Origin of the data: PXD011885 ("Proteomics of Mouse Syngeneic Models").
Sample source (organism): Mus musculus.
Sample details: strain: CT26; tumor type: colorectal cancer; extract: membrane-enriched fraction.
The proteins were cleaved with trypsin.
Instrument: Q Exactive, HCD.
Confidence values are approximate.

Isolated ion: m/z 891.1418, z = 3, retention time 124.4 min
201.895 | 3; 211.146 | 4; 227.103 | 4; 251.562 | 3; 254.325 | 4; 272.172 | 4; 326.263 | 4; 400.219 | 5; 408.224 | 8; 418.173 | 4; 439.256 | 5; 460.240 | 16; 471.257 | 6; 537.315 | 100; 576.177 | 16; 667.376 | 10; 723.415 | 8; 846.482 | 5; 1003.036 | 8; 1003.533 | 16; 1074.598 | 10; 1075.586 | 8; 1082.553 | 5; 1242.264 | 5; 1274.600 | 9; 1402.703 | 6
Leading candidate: AGLSAAPVPPAAAPLLDFSSDSVPPAPR 90%
Molecular formula: C121H191N31O37
Monoisotopic mass: 2670.4017 Da
Precursor error: +0.7 ppm
Explained intensity: 61%
Backbone bonds with an ion: 8 of 27
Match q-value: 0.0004
Organism: Mus musculus
Observed mass: 2670.404 Da
Fragment annotation: 211.146 int(PL) | 272.172 y2 | 400.219 b5 | 408.224 int(PPAAA) | 439.256 int(PLLD) | 471.257 b6 | 537.315 y5 | 667.376 b8 | 723.415 y7 | 1074.598 b13 | 1274.600 y12